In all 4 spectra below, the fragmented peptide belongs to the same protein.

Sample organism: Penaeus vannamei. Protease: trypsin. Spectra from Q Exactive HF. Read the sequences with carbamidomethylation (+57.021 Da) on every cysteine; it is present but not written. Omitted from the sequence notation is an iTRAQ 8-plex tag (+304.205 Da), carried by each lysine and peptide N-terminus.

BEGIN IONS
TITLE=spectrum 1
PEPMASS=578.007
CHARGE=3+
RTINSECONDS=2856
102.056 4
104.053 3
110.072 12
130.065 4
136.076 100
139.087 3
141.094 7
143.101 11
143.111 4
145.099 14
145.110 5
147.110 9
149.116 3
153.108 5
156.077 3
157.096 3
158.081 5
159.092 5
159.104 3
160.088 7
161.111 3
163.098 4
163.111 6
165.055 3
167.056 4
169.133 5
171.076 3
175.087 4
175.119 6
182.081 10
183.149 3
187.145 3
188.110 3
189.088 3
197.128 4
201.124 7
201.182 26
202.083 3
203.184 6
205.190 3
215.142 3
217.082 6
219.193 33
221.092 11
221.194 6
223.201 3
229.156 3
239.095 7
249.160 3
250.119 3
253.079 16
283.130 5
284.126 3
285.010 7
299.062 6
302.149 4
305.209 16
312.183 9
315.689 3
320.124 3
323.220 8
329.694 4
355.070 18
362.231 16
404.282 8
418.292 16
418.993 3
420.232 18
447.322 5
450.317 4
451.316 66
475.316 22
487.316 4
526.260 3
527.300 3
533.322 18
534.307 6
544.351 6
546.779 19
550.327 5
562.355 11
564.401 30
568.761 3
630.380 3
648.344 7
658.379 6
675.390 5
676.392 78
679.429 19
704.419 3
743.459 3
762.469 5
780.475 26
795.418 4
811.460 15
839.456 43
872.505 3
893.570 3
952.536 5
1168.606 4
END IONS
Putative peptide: GLSNYLTDLK
Confidence in the match: confident, 99%
Annotated peaks: imm. Y at 136.076, TD-CO internal at 189.088, LS internal at 201.124, SN internal at 202.083, TD internal at 217.082, b1 at 362.231, a2 at 447.322, y1 at 451.316, b2 at 475.316, b3 at 562.355, y2 at 564.401, b4-H2O at 658.379, b4 at 676.392, y3 at 679.429, y4-H2O at 762.469, y4 at 780.475, a5 at 811.460, b5 at 839.456, y5 at 893.570, b6 at 952.536, b8 at 1168.606

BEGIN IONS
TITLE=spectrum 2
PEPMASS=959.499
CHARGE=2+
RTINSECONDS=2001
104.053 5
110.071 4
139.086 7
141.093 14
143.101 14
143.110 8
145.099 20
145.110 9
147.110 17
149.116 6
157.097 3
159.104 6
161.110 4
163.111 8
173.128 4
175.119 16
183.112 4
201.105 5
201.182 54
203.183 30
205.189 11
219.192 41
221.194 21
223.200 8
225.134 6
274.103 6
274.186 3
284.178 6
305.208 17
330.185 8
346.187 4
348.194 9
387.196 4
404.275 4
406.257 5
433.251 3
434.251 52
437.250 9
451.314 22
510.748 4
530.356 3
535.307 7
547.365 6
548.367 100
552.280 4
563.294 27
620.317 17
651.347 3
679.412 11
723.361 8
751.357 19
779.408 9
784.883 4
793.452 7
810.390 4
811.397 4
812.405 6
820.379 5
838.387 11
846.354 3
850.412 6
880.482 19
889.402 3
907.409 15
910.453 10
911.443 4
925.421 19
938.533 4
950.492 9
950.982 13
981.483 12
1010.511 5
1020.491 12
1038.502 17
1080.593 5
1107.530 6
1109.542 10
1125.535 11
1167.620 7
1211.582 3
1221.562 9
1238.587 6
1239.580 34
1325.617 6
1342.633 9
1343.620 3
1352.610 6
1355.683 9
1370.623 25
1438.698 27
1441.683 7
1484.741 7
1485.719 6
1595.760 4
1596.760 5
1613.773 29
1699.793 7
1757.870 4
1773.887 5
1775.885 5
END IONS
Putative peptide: EEGMSSISNMPK
Confidence in the match: confident, 99%
Annotated peaks: imm. M at 104.053, cleaved tag at 305.208, a1 at 406.257, b1 at 434.251, y1 at 451.314, y2-H2O at 530.356, a2 at 535.307, y2 at 548.367, b2 at 563.294, b3 at 620.317, y3 at 679.412, a4 at 723.361, b4 at 751.357, y4 at 793.452, a5 at 810.390, a5 iso1 at 811.397, b5-H2O at 820.379, b5 at 838.387, y5 at 880.482, b6-H2O at 907.409, b6 at 925.421, precursor-H2O++ at 950.492, precursor-NH3++ at 950.982, a7 at 1010.511, b7-H2O at 1020.491, b7 at 1038.502, y7 at 1080.593, b8-H2O at 1107.530, b8 at 1125.535, y8 at 1167.620, a9 at 1211.582, b9-H2O at 1221.562, b9 at 1239.580, b10-H2O at 1352.610, y10 at 1355.683, b10 at 1370.623, y11 at 1484.741

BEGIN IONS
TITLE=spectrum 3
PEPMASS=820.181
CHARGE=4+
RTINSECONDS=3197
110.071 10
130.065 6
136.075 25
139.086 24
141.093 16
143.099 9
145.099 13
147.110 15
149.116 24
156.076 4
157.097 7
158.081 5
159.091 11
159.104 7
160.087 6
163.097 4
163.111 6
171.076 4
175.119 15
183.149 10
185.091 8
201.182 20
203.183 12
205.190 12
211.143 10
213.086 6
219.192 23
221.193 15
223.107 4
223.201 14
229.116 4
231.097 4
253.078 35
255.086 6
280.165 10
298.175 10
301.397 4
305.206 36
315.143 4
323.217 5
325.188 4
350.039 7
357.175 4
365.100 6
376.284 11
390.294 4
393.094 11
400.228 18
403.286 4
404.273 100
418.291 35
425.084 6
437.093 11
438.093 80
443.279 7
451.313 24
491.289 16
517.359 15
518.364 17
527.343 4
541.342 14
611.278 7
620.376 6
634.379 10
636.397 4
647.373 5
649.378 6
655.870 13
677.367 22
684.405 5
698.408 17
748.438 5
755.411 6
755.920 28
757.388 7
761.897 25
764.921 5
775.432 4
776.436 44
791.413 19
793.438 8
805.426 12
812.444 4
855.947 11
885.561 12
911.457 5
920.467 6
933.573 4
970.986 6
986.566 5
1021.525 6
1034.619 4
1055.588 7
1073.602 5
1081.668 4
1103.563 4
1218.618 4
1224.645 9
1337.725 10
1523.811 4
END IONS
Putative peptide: WWVPLSYTTETSPDFETTKPQR
Confidence in the match: confident, 99%
Annotated peaks: imm. Y at 136.075, imm. W at 159.091, y1 at 175.119, PLS-H2O internal at 280.165, PLS internal at 298.175, y3 at 400.228, b1 at 491.289, a2 at 649.378, y8++ at 655.870, b2 at 677.367, a3 at 748.438, b3 at 776.436, y11++ at 805.426, y12++ at 855.947, y13-H2O++ at 911.457, y13++ at 920.467, y5 at 933.573, y14++ at 970.986, b5 at 986.566, y15++ at 1021.525, y6 at 1034.619, b6-H2O at 1055.588, b6 at 1073.602, b8 at 1337.725

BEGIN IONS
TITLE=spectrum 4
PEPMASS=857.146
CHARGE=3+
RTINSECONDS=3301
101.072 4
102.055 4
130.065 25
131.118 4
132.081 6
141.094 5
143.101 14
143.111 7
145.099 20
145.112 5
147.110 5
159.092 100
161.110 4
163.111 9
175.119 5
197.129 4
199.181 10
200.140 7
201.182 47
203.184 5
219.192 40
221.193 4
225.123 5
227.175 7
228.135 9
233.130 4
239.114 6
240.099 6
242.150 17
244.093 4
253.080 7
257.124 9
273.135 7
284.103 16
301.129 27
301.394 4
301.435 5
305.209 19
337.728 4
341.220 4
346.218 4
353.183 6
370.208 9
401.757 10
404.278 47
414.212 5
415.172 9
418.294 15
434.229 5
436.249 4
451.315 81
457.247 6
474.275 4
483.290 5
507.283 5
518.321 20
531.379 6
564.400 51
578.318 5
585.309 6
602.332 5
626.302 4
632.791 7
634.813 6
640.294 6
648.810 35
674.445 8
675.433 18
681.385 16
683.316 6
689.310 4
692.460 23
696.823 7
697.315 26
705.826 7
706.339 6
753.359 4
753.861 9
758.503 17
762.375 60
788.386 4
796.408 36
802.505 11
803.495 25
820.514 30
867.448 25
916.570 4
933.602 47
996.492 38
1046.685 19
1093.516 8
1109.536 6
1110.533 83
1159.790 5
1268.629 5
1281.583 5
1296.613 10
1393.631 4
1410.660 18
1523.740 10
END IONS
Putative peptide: VNYDAENWNLIIQQLK
Confidence in the match: confident, 99%
Annotated peaks: imm. Q at 101.072, imm. E at 102.055, imm. W at 159.092, LI-CO internal at 199.181, NL-CO internal at 200.140, LI internal at 227.175, NL internal at 228.135, IQ internal at 242.150, EN internal at 244.093, QQ internal at 257.124, NW-CO internal at 273.135, NW internal at 301.129, cleaved tag at 305.209, NLI internal at 341.220, IQQ internal at 370.208, b1 at 404.278, WNL internal at 414.212, NWN internal at 415.172, y1 at 451.315, IIQQ internal at 483.290, b2 at 518.321, y2 at 564.400, y3-H2O at 674.445, y3-NH3 at 675.433, b3 at 681.385, y3 at 692.460, b4 at 796.408, y4-H2O at 802.505, y4-NH3 at 803.495, y4 at 820.514, b5 at 867.448, y5-NH3 at 916.570, y5 at 933.602, b6 at 996.492, y6 at 1046.685, b7-NH3 at 1093.516, b7 at 1110.533, b8 at 1296.613, b9-NH3 at 1393.631, b9 at 1410.660, b10 at 1523.740

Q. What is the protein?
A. Aminopeptidase (C7M84_014558, A0A423ST31).

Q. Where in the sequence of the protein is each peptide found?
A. EEGMSSISNMPK (259-270), GLSNYLTDLK (512-521), WWVPLSYTTETSPDFETTKPQR (600-621), VNYDAENWNLIIQQLK (654-669).

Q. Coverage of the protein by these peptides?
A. The sequence coverage is 60 of 978 residues, equal to 6%.